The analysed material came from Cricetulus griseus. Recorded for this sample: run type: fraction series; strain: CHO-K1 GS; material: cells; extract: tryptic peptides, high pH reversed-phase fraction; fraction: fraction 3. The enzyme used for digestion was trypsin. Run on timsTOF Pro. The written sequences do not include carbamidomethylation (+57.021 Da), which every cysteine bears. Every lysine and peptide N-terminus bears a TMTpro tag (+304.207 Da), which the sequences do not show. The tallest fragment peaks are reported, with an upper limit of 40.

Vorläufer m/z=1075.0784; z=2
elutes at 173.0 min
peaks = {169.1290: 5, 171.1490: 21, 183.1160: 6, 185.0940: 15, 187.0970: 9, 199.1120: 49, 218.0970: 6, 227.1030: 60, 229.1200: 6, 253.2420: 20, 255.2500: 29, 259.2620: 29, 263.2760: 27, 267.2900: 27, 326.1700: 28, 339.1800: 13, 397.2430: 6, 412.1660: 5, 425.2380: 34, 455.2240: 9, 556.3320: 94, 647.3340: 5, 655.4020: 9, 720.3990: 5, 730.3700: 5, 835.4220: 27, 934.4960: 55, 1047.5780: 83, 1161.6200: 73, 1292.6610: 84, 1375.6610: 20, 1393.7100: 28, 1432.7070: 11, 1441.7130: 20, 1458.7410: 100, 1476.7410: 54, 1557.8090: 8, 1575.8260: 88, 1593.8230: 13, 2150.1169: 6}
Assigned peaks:
- 556.33: y5+
- 655.40: y6+
- 1557.81: y15+
- 720.40: b4+
- 835.42: b5+
- 934.50: b6+
- 1047.58: b7+
- 1161.62: b8+
- 1292.66: b9+
- 1393.71: b10+
- 1593.82: b12+
- 1476.74: b11-H2O+
- 1575.83: b12-H2O+
- 227.10: internal PE
- 229.12: internal EV
- 326.17: internal VPE
- 425.24: internal VPEV
Candidate: TWGADVINMTTVPEVVL (99%)
PTMs: only the fixed ones
Formula: C91[13C]7H158N20[15N]2O29S
Calculated monoisotopic mass: 2148.1461 Da
Precursor mass error: -1.8 ppm
Intensity explained: 63%
Cleavages seen: 10 of 16
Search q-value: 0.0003
Protein match: S-methyl-5'-thioadenosine phosphorylase (MTAP, G3I0I7)
Position in protein: 175-191
Neutral mass: 2148.142 Da
Cleavage: one end was not made by the enzyme
Residues whose order the peaks leave open: T1-W2, G3-A4, P13-L17